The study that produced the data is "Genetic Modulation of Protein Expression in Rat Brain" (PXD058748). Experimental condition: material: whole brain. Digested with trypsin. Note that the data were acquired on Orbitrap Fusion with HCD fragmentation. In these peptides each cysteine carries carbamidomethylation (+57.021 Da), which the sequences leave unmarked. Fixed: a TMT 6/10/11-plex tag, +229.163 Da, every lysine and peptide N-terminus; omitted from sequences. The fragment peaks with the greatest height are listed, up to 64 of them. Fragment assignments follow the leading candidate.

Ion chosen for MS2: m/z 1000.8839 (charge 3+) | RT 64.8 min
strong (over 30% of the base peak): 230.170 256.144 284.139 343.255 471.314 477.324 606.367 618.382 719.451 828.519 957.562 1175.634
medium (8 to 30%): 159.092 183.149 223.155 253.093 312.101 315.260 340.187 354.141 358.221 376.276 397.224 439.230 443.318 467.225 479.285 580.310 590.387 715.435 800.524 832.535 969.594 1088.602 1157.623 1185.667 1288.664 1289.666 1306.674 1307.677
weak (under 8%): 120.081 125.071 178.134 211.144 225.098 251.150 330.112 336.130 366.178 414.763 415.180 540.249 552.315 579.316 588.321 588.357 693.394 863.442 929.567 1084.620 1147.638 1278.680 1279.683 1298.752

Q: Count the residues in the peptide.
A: 21 amino acid residues.

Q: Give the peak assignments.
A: y1+ = 376.276 | y2+ = 477.324 | y3+ = 606.367 | y4+ = 719.451 | y5+ = 832.535 | y6+ = 969.594 | y7+ = 1084.620 | y8+ = 1185.667 | y9+ = 1298.752 | b1+ = 343.255 | b2+ = 471.314 | b3+ = 618.382 | b4+ = 715.435 | b5+ = 828.519 | b6+ = 957.562 | b7+ = 1088.602 | b8+ = 1175.634 | b9+ = 1306.674 | y3-H2O+ = 588.357 | b8-H2O+ = 1157.623 | b9-H2O+ = 1288.664 | a1+ = 315.260 | a2+ = 443.318 | a3+ = 590.387 | a5+ = 800.524 | a6+ = 929.567 | a8+ = 1147.638 | a9+ = 1278.680 | internal-PI-CO = 183.149 | internal-PI = 211.144 | internal-HI-CO = 223.155 | internal-DH-CO = 225.098 | internal-HI = 251.150 | internal-DH = 253.093 | internal-PW-CO = 256.144 | internal-PW = 284.139 | internal-TDH-H2O = 336.130 | internal-PIE = 340.187 | internal-TDH = 354.141 | internal-DHI = 366.178 | internal-PWI = 397.224 | internal-MPW = 415.180 | internal-LTDH = 467.225 | immonium F = 120.081 | immonium W = 159.092 | intact tag = 230.170 | a9+ isotope = 1279.683 | b9-H2O+ isotope = 1289.666 | b9+ isotope = 1307.677

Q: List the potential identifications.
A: IQFPIEMSMPWILTDHILETK (confidence 99%)